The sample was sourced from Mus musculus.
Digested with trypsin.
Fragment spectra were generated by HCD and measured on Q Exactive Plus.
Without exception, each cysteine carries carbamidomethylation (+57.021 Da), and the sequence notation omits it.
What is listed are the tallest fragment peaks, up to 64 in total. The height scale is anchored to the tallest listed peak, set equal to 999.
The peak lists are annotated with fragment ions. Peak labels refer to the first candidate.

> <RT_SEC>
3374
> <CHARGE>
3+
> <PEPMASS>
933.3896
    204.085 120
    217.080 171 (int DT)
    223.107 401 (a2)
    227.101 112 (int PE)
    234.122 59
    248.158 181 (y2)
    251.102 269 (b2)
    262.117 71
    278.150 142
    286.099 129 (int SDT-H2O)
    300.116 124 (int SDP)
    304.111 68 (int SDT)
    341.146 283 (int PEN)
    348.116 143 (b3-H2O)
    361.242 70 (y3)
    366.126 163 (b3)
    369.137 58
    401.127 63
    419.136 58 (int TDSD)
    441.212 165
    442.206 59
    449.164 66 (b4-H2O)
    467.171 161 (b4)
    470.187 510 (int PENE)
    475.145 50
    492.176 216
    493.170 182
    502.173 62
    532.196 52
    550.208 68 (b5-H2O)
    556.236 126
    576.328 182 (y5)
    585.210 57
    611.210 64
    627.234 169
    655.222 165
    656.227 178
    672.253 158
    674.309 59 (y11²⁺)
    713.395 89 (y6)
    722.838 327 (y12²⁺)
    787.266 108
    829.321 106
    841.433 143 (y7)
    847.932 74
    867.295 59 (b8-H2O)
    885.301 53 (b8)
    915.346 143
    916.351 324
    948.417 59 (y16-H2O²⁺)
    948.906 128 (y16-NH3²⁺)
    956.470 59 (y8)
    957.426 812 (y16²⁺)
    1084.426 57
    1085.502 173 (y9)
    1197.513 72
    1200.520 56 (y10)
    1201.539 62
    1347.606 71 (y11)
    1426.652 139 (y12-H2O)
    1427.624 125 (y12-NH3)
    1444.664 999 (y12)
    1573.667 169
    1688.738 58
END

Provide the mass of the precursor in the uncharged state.
From (m/z − 1.00728) × 3 we get 2797.147 Da.

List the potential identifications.
YSDTTDSDPENEPFDEDQHSQITK
Estimated confidence: firm

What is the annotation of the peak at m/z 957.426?
m/z 957.426 represents y16²⁺, namely the last 16 residues (PENEPFDEDQHSQITK), charge 2+.

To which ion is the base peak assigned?
m/z 1444.664 is y12: the last 12 residues (PFDEDQHSQITK), charge 1+.

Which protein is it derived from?
Phosphatidylinositol 3,4,5-trisphosphate 3-phosphatase and dual-specificity protein phosphatase PTEN (Pten, O08586), residues 379 to 402.

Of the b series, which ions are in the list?
b2, b3, b4 and b8.